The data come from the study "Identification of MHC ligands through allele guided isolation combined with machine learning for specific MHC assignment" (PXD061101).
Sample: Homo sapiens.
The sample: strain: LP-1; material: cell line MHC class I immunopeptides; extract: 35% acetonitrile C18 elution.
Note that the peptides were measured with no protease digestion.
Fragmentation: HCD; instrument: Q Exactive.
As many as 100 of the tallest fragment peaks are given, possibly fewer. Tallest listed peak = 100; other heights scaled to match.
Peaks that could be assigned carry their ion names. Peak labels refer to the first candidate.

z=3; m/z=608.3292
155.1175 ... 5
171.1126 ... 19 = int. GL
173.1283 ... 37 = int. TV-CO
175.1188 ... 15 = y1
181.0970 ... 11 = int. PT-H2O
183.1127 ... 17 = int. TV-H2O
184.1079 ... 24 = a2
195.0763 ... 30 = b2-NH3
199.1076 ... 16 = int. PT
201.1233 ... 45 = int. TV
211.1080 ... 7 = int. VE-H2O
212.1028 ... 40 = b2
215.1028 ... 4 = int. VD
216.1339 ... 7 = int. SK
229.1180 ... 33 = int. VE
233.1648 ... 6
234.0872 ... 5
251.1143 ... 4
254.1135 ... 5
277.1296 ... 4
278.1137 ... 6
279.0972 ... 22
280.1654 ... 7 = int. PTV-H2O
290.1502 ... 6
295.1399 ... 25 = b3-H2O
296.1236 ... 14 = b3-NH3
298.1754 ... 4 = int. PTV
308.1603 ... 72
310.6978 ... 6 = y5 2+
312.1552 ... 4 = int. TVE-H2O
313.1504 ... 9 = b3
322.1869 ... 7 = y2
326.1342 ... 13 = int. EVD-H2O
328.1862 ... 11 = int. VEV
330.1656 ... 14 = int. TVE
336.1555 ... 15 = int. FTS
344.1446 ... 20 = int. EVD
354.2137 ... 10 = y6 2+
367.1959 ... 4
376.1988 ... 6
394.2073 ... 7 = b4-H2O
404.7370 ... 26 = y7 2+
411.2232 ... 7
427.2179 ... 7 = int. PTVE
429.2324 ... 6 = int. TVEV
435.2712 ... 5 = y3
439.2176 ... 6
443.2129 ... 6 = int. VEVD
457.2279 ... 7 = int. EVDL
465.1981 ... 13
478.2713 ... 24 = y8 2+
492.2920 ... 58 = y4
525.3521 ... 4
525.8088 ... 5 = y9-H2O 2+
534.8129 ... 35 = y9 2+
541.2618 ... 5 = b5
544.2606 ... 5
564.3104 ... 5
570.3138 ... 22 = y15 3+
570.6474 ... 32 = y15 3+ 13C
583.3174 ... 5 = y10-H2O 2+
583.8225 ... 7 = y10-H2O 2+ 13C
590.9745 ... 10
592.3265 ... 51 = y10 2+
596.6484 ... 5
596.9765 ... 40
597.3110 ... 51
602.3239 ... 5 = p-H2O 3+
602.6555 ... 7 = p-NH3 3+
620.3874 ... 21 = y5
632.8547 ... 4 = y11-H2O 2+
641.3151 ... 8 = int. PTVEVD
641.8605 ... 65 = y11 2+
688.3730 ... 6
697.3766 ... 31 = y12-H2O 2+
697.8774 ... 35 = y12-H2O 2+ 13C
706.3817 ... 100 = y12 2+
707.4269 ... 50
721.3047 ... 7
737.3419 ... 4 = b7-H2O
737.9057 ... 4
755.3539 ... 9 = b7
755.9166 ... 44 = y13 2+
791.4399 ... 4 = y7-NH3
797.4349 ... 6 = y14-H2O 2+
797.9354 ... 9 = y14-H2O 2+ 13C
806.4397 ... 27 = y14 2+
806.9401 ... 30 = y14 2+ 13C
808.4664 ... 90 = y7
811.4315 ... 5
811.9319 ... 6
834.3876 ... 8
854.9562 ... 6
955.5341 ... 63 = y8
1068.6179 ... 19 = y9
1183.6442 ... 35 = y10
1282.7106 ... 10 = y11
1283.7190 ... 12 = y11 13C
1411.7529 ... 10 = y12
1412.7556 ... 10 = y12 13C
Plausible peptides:
1. NPTVEVDLFTSKGLFR, 99%
Modified residues: none; Monoisotopic mass: 1821.9625 Da; Precursor mass error: +1.8 ppm; Share of listed intensity explained: 79%; Bonds covered: 15 of 15; Protein match: Alpha-enolase (ENO1, P06733); Species: Homo sapiens; Observed mass: 1821.966 Da; Order taken from the database: none